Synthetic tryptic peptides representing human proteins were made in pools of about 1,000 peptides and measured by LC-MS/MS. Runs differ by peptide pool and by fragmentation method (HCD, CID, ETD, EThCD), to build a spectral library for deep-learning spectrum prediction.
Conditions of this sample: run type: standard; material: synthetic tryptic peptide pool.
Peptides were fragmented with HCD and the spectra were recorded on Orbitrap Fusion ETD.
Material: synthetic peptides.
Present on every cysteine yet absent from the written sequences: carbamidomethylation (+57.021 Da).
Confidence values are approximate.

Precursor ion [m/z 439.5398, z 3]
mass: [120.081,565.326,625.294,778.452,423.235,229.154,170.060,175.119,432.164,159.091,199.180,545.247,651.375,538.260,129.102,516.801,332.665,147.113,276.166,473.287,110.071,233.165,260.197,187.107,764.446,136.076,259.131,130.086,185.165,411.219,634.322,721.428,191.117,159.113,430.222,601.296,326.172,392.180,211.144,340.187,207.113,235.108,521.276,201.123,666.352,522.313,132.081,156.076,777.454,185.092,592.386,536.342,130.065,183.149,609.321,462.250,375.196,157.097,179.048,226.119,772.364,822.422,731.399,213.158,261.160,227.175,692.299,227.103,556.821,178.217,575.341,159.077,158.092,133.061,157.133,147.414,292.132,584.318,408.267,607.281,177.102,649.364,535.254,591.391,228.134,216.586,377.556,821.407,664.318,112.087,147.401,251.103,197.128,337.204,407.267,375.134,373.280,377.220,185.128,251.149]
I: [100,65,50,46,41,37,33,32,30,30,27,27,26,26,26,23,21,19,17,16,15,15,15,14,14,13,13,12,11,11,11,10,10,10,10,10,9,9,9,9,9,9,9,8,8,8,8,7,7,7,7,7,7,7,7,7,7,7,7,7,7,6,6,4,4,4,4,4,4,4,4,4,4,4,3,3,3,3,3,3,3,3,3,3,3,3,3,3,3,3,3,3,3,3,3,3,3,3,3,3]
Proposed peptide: DCRLFSDFTR
ID confidence: 0.99
Monoisotopic mass: 1315.5979 Da | Explained intensity: 31% | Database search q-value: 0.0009 | Measured neutral mass: 1315.598 Da | Residues the ladder does not order: none
Marked peaks: 175.119 = y1; 276.166 = y2; 423.235 = y3; 538.260 = y4; 625.294 = y5; 772.364 = y6; 521.276 = y8++; 601.296 = y9++; 432.164 = b3; 216.586 = b3++; 545.247 = b4; 158.092 = y1-NH3; 607.281 = y5-H2O; 430.222 = int(CRL); 112.087 = Imm-R-NH3; 120.081 = Imm-F